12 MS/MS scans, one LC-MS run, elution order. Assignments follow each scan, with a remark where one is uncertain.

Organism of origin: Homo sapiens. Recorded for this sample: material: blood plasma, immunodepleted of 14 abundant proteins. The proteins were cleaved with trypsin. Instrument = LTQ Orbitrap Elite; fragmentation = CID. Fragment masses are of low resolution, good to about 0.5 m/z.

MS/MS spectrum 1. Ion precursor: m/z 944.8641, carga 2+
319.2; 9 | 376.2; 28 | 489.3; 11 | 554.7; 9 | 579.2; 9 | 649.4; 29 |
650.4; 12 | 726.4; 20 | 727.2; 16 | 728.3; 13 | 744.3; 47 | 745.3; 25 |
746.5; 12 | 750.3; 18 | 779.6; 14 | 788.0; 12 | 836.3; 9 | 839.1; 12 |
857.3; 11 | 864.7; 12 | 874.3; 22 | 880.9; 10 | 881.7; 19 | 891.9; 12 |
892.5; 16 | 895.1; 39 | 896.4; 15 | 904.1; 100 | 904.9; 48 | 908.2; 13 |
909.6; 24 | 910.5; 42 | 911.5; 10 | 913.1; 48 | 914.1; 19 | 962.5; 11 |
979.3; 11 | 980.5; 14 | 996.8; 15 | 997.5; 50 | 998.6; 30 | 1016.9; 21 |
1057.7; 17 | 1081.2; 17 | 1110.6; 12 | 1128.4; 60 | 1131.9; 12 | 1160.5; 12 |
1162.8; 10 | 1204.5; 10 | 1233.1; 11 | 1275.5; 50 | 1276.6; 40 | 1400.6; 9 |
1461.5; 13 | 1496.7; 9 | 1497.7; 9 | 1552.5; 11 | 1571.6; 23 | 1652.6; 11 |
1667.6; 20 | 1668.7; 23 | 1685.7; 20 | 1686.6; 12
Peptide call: QGENGQM(ox)MSC(cam)TC(cam)LGN(deam)GK
Reliability: 0.80
Lower-ranked matches: QGENGQMM(ox)SC(cam)TC(cam)LGN(deam)GK [0.20]
Organism: Homo sapiens
Neutral mass: 1887.714 Da
Labelled peaks under the best match: 319.2 = y3 | 376.2 = y4 | 489.3 = y5 | 649.4 = y6 | 650.4 = y6 M+1 | 744.3 = b7-NH3 | 745.3 = b7-NH3 M+1 | 750.3 = y7 | 788.0 = y14²⁺ | 874.3 = b8-H2O | 880.9 = y16²⁺ | 892.5 = b8 or y8-H2O | 910.5 = y8 | 911.5 = y8 M+1 | 979.3 = b9 | 997.5 = y9 | 998.6 = y9 M+1 | 1128.4 = y10 | 1275.5 = y11 | 1276.6 = y11 M+1 | 1400.6 = b12 | 1667.6 = b15-H2O | 1685.7 = b15 or y15-H2O

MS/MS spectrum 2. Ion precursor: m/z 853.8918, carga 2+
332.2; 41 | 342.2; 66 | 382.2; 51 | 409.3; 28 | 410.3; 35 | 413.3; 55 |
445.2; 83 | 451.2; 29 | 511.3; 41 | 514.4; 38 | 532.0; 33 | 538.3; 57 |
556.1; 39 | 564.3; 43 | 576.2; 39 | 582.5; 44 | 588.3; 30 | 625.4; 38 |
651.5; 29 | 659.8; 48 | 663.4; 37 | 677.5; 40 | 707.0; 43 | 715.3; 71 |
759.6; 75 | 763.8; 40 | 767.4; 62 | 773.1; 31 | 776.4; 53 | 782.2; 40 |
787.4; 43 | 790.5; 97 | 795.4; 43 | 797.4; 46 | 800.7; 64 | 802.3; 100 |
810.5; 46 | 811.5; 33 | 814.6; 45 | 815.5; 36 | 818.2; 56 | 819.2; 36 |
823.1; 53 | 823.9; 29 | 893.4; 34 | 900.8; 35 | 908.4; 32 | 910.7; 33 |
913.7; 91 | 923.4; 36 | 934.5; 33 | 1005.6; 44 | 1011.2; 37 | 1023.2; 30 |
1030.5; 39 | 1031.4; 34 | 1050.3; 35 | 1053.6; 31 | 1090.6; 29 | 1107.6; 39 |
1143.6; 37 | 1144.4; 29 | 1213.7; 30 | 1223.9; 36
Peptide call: (fo)-FSYSSGHVHLSSENK
Reliability: 0.40
Lower-ranked matches: FS(fo)YSSGHVHLSSENK [0.15]; FSYSS(fo)GHVHLSSENK [0.15]; FSYS(fo)SGHVHLSSENK [0.10]
Neutral mass: 1705.769 Da
Labelled peaks under the best match: 409.3 = b3-NH3 | 564.3 = y5 | 677.5 = y6 | 814.6 = y7 | 893.4 = b8 | 913.7 = y8 | 1030.5 = b9 | 1090.6 = y10-NH3 | 1107.6 = y10 | 1143.6 = b10

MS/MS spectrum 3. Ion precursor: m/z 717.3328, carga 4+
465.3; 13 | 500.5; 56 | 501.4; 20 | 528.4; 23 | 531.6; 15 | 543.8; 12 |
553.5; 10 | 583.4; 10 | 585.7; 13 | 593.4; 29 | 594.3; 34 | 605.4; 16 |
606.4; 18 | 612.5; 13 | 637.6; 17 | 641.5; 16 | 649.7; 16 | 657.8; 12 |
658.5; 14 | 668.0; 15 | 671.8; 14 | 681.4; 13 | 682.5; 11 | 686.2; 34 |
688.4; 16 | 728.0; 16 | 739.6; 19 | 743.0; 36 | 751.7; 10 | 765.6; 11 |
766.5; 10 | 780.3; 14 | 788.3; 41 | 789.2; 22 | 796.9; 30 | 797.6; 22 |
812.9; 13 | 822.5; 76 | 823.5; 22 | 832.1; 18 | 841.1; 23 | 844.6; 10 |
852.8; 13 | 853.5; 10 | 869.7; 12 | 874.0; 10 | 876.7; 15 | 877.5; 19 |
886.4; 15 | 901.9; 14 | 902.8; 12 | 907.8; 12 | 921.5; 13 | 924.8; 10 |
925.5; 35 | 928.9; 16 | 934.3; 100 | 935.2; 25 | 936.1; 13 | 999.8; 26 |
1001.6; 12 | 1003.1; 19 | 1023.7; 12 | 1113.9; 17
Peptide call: KEEYGHNEVVEYDC(cam)NPNFIINGPK via the M+1 peak
Reliability: 0.45
Lower-ranked matches: KEEYGHNEVVEYDC(cam)N(deam)PNFIINGPK [0.35]; KEEYGHNEVVEYDC(cam)NPN(deam)FIINGPK [0.05]
Organism: Homo sapiens
Neutral mass: 2865.302 Da (M+1 peak)
Labelled peaks under the best match: 500.5 = y9²⁺ | 528.4 = y5 | 593.4 = b10²⁺ | 641.5 = y6 | 739.6 = b12²⁺ | 796.9 = b13²⁺ | 841.1 = y14²⁺ | 934.3 = b15²⁺ | 999.8 = y9

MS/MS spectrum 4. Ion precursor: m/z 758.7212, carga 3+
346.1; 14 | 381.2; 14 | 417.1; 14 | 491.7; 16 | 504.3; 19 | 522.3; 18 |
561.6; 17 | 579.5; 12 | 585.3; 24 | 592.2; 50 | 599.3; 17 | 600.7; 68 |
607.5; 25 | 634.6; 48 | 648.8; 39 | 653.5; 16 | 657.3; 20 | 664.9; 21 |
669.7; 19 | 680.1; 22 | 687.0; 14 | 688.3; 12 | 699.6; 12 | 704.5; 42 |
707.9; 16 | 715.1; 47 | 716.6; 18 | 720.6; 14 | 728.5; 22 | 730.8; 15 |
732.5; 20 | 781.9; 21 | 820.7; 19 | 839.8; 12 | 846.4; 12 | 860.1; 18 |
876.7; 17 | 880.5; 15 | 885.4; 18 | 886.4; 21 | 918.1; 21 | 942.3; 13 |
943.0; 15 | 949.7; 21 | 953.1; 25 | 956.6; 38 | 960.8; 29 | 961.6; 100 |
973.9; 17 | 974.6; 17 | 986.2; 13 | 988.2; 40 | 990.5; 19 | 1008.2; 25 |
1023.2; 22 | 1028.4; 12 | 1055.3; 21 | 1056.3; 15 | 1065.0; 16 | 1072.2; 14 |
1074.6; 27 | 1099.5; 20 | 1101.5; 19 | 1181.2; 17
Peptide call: unknown
Neutral mass: 2273.142 Da

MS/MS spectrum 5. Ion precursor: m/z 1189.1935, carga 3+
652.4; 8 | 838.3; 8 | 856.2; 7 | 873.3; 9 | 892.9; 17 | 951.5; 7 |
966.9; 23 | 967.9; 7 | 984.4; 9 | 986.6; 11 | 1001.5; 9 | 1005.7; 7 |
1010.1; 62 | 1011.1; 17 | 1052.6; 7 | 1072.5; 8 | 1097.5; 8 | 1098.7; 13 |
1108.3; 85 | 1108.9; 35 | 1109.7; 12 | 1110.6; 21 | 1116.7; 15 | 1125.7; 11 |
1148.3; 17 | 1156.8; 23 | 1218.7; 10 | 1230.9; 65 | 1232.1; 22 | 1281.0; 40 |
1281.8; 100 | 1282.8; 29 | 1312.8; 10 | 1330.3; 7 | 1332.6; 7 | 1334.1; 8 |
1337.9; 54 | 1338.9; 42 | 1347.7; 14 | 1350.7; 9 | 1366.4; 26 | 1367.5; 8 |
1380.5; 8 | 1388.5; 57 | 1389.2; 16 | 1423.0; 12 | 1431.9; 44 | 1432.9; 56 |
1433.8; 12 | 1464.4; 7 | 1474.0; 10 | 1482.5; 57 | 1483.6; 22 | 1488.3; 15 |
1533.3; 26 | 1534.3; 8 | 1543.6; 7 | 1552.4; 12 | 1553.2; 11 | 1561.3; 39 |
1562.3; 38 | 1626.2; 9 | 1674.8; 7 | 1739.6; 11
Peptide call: VTNEGTTSTLTMNPVSFGN(deam)EHSYLC(cam)TATC(cam)ESR
Reliability: 0.60
Lower-ranked matches: VTNEGTTSTLTMNPVSFGNEHSYLC(cam)TATC(cam)ESR via the M+1 peak [0.25]
Organism: Homo sapiens
Neutral mass: 3564.559 Da
Labelled peaks under the best match: 652.4 = y5 | 873.3 = b9-H2O | 966.9 = y16²⁺ | 984.4 = y8 | 986.6 = b10-H2O | 1001.5 = y17-H2O²⁺ | 1010.1 = y17²⁺ | 1097.5 = y9 | 1108.3 = y19²⁺ | 1218.7 = b12-H2O | 1230.9 = y21²⁺ | 1281.8 = y22²⁺ | 1332.6 = b13-H2O | 1337.9 = y23²⁺ | 1347.7 = y11 | 1350.7 = b13 | 1388.5 = y24²⁺ | 1431.9 = y25²⁺ | 1482.5 = y26²⁺ | 1533.3 = y27²⁺ | 1626.2 = y29²⁺

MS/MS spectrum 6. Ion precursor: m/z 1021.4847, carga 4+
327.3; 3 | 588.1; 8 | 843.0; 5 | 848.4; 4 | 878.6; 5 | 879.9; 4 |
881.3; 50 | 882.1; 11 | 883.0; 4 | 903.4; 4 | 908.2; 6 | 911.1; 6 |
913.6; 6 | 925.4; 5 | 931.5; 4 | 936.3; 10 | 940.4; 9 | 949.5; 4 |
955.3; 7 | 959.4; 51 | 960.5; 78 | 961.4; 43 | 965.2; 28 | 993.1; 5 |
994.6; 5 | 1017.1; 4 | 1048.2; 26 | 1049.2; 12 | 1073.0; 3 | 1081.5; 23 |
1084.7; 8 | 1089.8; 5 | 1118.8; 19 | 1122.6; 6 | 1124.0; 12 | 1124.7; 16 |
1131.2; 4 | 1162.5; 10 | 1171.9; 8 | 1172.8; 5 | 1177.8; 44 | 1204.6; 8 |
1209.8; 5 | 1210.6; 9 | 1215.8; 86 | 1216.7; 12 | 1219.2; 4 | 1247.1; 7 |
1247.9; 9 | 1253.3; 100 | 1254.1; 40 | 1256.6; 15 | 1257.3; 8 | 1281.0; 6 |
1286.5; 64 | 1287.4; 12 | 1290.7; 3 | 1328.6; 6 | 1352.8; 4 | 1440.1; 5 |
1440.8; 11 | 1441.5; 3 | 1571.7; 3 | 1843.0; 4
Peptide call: NLVINC(cam)EVFDPQEHENIN(deam)GVPPHLGHPFHWGGHER
Reliability: 0.75
Lower-ranked matches: NLVINC(cam)EVFDPQEHEN(deam)INGVPPHLGHPFHWGGHER [0.05]
Organism: Homo sapiens
Neutral mass: 4081.910 Da
Labelled peaks under the best match: 327.3 = b3 | 848.4 = b14²⁺ | 878.6 = y7 | 881.3 = y15²⁺ | 925.4 = b8-NH3 | 936.3 = b25-H2O³⁺ | 959.4 = y17²⁺ | 960.5 = y25³⁺ | 1048.2 = y27³⁺ | 1073.0 = y19²⁺ | 1122.6 = y9 | 1124.0 = y29³⁺ | 1162.5 = b20²⁺ | 1204.6 = b10 | 1210.6 = b21²⁺ | 1253.3 = y32³⁺ | 1440.1 = y25²⁺

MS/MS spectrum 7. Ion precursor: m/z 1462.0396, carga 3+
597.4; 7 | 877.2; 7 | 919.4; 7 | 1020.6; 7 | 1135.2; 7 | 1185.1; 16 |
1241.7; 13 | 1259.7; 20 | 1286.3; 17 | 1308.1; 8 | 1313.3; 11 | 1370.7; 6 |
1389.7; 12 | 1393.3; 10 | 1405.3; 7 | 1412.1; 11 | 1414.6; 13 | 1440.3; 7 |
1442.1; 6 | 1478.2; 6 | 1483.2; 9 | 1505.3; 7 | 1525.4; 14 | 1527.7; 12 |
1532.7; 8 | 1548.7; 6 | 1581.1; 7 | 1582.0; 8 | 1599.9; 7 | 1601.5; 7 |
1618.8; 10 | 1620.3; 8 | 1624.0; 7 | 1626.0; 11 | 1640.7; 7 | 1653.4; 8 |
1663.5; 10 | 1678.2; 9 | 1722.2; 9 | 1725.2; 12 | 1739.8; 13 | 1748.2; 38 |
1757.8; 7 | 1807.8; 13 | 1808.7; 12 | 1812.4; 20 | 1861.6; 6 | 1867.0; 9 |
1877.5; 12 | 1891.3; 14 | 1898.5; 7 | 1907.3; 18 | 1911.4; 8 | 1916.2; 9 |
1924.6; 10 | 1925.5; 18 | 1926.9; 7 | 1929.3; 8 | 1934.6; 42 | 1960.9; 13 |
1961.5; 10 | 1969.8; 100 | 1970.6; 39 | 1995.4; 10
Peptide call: EKESQDKTLSLPELEQQQEQQ(deam)QEQQQEQVQMLAPLES via the M+1 peak
Reliability: 0.15
Lower-ranked matches: EKESQDKTLSLPELEQQQEQQQEQ(deam)QQEQVQMLAPLES via the M+1 peak [0.15]; EKESQDKTLSLPELEQQQEQQQ(deam)EQQQEQVQMLAPLES via the M+1 peak [0.10]; EKESQDKTLSLPELEQQQEQQQEQQQ(deam)EQVQMLAPLES via the M+1 peak [0.05]
Neutral mass: 4383.097 Da (M+1 peak)
Labelled peaks under the best match: 1185.1 = b20²⁺ | 1241.7 = b11-H2O | 1259.7 = b11 | 1442.1 = b24²⁺ | 1505.3 = y25-H2O²⁺ | 1626.0 = b27-H2O²⁺ | 1748.2 = b29²⁺ | 1757.8 = y15 | 1812.4 = b30²⁺ | 1891.3 = y32²⁺ | 1925.5 = b32-H2O²⁺ | 1934.6 = b32²⁺ | 1960.9 = b33-H2O²⁺ | 1969.8 = b33²⁺

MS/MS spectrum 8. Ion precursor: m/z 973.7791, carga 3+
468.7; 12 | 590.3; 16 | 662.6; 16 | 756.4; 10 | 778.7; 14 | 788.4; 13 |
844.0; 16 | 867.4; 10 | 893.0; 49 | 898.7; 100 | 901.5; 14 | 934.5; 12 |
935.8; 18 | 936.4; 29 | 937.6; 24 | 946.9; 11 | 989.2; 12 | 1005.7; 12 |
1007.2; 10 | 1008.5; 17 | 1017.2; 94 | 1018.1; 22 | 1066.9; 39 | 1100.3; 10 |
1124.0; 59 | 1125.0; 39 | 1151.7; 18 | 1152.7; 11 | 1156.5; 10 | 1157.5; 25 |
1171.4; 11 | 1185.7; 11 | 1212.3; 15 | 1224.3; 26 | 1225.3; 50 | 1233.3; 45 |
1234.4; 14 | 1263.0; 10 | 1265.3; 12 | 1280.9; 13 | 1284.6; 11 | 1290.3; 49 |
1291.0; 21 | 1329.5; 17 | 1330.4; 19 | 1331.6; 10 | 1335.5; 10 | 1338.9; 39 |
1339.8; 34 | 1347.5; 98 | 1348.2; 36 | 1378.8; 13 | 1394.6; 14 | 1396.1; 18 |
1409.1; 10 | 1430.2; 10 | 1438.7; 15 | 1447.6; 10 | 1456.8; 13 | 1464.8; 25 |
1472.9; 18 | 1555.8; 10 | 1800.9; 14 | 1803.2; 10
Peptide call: LLNNW(diox)DVC(cam)ADMVGTFTDTEDPAKFK
Reliability: 0.85
Mods: dioxidation on W5 and carbamidomethylation on C8
Chemical formula: C127H191N31O44S2
Intensity explained: 46%
Cleavages seen: 13 of 24
Organism: Homo sapiens
Neutral mass: 2918.315 Da
Residues the ladder does not order: C8-A9, G13-F15, T16-D20, P21-K25
Labelled peaks: 590.3 = y5 | 778.7 = y14²⁺ | 788.4 = b6 | 844.0 = y15²⁺ | 898.7 = y23³⁺ | 901.5 = y16²⁺ | 935.8 = b16²⁺ or y8 | 936.4 = y24³⁺ | 1017.2 = y18²⁺ | 1066.9 = y19²⁺ | 1124.0 = y20²⁺ | 1151.7 = y10 | 1152.7 = y10 M+1 | 1224.3 = y21-H2O²⁺ | 1233.3 = y21²⁺ | 1290.3 = y22²⁺ | 1347.5 = y23²⁺ | 1456.8 = y13 | 1555.8 = y14

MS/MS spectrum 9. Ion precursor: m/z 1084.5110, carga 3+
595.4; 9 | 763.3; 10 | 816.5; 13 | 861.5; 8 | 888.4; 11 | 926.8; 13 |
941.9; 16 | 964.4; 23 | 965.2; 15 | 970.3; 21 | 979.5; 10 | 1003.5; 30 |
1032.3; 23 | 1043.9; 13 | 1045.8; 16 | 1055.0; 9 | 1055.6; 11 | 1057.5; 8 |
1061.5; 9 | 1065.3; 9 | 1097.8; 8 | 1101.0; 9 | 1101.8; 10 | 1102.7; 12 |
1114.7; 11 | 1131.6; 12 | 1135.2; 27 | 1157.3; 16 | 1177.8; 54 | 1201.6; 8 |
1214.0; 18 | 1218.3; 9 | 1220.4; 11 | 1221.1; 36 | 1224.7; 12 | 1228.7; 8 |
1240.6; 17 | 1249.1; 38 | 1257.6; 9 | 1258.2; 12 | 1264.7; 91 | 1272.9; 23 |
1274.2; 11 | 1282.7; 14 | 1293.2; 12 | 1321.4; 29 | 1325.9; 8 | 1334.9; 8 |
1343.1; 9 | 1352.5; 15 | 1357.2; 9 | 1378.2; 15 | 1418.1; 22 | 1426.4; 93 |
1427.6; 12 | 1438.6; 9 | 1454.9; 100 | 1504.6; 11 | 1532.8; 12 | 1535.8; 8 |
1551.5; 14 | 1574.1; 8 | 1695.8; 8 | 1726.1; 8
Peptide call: GVSVGPILSSSASDIFC(cam)DNENGPNFLFHNR via the M+1 peak
Reliability: 0.35
Lower-ranked matches: GVSVGPILSSSASDIFC(cam)DNENGPNFLFHN(deam)R [0.15]; GVSVGPILSSSASDIFC(cam)DNEN(deam)GPNFLFHNR [0.15]; GVSVGPILSSSASDIFC(cam)DNENGPN(deam)FLFHNR [0.15]
Organism: Homo sapiens
Neutral mass: 3250.511 Da (M+1 peak)
Labelled peaks under the best match: 816.5 = y6-NH3 | 970.3 = y26³⁺ | 1003.5 = y27³⁺ | 1032.3 = y28³⁺ | 1055.0 = y17²⁺ | 1055.6 = b12 | 1065.3 = y29³⁺ | 1101.8 = y9 | 1177.8 = y20²⁺ | 1221.1 = y21²⁺ | 1257.6 = b14 | 1264.7 = y22²⁺ | 1274.2 = b25-H2O²⁺ | 1321.4 = y23²⁺ | 1426.4 = y25²⁺ | 1454.9 = y26²⁺ | 1504.6 = y27²⁺

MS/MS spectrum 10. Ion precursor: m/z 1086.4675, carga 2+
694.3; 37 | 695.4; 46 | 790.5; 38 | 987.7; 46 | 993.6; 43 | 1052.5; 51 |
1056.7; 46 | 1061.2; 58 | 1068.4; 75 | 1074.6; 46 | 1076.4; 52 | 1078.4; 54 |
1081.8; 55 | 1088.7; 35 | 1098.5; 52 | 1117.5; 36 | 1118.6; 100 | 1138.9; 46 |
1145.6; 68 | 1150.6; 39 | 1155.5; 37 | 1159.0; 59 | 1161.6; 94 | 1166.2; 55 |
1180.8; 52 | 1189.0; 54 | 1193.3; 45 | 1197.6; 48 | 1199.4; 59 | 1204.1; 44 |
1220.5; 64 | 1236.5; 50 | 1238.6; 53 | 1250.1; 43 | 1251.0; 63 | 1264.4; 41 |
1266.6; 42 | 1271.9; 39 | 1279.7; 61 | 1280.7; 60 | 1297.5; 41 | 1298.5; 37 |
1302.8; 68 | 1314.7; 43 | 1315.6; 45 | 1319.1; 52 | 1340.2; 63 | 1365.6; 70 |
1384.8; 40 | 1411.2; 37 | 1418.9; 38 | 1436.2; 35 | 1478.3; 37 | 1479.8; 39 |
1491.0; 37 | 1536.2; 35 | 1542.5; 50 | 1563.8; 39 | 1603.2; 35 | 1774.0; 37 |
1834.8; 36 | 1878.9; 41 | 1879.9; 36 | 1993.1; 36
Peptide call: (fo)-WYQMGIVSWGEGC(cam)DRDGK
Reliability: 0.35
Neutral mass: 2170.920 Da
Labelled peaks: 694.3 = b5 | 993.6 = y9 or b8 | 1236.5 = b10 | 1266.6 = y11 | 1365.6 = y12

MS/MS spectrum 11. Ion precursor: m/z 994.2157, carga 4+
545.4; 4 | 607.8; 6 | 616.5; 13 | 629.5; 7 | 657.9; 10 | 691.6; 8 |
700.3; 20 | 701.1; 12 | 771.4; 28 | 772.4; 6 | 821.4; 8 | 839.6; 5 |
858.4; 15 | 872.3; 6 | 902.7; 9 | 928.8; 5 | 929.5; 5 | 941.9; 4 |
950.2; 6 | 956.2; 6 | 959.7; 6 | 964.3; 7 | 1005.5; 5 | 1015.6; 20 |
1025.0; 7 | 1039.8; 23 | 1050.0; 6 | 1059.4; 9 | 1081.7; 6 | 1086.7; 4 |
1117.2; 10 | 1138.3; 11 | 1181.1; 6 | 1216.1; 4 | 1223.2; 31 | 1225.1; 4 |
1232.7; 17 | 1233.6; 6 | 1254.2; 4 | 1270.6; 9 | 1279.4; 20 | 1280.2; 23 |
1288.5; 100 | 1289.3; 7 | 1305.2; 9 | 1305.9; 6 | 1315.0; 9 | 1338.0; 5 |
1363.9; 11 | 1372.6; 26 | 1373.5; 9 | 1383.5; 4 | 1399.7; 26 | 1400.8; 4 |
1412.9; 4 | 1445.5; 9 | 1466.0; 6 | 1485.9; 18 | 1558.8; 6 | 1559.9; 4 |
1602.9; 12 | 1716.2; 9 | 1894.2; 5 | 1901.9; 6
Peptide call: LHDNQN(-nh3)GWSGDSAPVELILSDETLPAPEFSPEPESGR
Reliability: 0.15
Lower-ranked matches: LHDN(-nh3)QNGWSGDSAPVELILSDETLPAPEFSPEPESGR [0.15]; LHDNQ(-nh3)NGWSGDSAPVELILSDETLPAPEFSPEPESGR [0.05]
Neutral mass: 3972.834 Da
Labelled peaks under the best match: 545.4 = y5 | 616.5 = y11²⁺ | 700.3 = y13²⁺ | 771.4 = y7 | 772.4 = y7 M+1 | 858.4 = y8 | 902.7 = b17²⁺ | 929.5 = y17²⁺ | 950.2 = b18-H2O²⁺ | 1005.5 = y9 | 1015.6 = b19²⁺ | 1059.4 = b20²⁺ | 1181.1 = b22²⁺ | 1279.4 = b24-H2O²⁺ | 1288.5 = b24²⁺ | 1305.2 = y24²⁺ | 1372.6 = b26²⁺ | 1399.7 = y13 | 1400.8 = y13 M+1 | 1445.5 = b14-NH3 | 1558.8 = b29²⁺

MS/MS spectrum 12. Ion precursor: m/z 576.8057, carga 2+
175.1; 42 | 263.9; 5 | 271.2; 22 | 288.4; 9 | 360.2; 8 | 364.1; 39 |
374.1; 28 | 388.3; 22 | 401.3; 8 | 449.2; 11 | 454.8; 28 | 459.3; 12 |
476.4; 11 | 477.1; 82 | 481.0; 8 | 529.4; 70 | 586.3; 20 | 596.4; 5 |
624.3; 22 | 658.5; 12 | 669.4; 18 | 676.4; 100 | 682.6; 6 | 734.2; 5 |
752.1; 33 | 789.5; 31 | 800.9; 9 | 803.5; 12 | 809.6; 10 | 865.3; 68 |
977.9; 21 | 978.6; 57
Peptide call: (fo)-DGYLFQLLR
Reliability: 0.90
Mods: formylation on the N-terminus
Chemical formula: C54H81N13O15
Intensity explained: 75%
Cleavages seen: 6 of 8
Organism: Homo sapiens
Neutral mass: 1151.597 Da
Residues the ladder does not order: D1-Y3
Labelled peaks: 175.1 = y1 | 271.2 = y2-NH3 | 288.4 = y2 | 364.1 = b3 | 401.3 = y3 | 449.2 = a4 | 459.3 = b4-H2O | 477.1 = b4 or y7²⁺ | 529.4 = y4 | 596.4 = a5 | 624.3 = b5 | 658.5 = y5-H2O | 676.4 = y5 | 734.2 = b6-H2O | 752.1 = b6 | 789.5 = y6 | 865.3 = b7 | 978.6 = b8